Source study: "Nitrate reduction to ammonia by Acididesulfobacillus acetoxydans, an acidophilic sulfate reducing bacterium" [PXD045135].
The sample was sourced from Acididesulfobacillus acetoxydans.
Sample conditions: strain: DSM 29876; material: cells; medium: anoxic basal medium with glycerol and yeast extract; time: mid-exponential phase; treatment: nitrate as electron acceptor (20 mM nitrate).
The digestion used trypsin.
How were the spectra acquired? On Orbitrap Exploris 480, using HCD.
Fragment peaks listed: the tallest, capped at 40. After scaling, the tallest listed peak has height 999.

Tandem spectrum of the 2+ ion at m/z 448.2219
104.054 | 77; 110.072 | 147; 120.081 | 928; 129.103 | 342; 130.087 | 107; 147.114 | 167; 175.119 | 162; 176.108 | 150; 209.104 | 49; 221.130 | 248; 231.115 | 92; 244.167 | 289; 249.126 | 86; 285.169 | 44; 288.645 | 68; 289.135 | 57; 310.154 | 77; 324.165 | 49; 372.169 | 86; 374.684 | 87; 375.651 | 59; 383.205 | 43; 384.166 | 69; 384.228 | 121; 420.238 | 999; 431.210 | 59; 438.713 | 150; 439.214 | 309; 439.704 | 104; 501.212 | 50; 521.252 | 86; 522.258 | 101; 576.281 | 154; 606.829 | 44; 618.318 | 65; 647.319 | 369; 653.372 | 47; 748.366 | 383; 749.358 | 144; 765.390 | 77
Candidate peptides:
1. FTAHYEK, firm, 99%
Modifications: none; Calculated monoisotopic mass: 894.4236 Da; Precursor error: +6.3 ppm; Explained intensity: 58%; Bonds covered: 5 of 6; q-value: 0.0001; From protein: DNA-binding domain protein (DEACI_0464, A0A8S0VWX9); Residues: 229-235; Protein's organism: Acididesulfobacillus acetoxydans
Peaks accounted for:
- imm H, 110.072
- imm F, 120.081
- y1-H2O+, 129.103
- y1-NH3+, 130.087
- y1+, 147.114
- int AH, 209.104
- a2+, 221.130
- b2-H2O+, 231.115
- b2+, 249.126
- y4++, 288.645
- int TAH, 310.154
- y5++, 324.165
- int AHY, 372.169
- y6++, 374.684
- y3+, 439.214
- precursor-NH3++, 439.704
- int AHYE, 501.212
- y4+, 576.281
- y5+, 647.319
- y6+, 748.366